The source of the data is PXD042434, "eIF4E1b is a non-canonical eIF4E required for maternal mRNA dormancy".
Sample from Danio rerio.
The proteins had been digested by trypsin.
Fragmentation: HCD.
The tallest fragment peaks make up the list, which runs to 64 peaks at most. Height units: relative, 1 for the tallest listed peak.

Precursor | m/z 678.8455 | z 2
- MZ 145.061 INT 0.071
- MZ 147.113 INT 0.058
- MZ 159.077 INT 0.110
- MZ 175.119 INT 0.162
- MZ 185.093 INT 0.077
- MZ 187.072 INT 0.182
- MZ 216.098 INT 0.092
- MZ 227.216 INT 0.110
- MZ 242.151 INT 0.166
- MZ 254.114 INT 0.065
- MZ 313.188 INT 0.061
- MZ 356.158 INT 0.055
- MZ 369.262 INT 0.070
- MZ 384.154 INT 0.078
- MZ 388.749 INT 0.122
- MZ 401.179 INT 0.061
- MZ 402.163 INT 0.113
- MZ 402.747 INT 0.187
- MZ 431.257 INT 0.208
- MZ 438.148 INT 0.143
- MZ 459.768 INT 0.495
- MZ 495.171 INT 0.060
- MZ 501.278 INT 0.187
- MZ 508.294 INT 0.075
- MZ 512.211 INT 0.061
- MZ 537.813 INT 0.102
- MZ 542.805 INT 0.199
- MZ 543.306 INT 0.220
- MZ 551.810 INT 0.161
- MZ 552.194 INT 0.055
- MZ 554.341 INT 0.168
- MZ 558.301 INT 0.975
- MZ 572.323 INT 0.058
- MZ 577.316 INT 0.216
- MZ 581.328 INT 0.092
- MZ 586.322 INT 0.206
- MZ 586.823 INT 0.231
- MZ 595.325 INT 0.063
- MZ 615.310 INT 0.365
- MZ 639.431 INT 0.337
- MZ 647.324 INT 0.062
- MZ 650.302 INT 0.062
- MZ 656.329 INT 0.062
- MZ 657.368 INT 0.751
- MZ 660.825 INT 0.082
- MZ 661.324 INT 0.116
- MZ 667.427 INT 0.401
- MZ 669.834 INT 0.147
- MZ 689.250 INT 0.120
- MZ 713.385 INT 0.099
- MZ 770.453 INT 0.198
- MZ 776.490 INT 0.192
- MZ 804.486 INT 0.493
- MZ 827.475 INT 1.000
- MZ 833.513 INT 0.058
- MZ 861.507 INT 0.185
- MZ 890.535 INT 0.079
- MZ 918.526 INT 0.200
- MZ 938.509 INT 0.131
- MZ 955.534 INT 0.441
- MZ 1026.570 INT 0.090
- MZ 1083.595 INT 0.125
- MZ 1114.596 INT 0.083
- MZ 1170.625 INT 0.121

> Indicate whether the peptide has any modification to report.
None.

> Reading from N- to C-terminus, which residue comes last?
R, arginine.

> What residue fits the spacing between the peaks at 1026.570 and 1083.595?
Measured gap 57.025 versus residue mass 57.021: a match to glycine (G).

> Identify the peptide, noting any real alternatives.
GESGAQGLVGPTGAR, probability 99%

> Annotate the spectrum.
ion	m/z
internal-SG	145.061
a2+	159.077
y1+	175.119
b2+	187.072
internal-SGA	216.098
b5-H2O+	384.154
b5+	402.163
y5+	501.278
b6-H2O+	512.211
y6+	558.301
y7+	657.368
y8+	770.453
y9+	827.475
y10-NH3+	938.509
y10+	955.534
y11+	1026.570
y12+	1083.595
y13+	1170.625

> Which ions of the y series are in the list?
y1, y5, y6, y7, y8, y9, y10, y11, y12 and y13.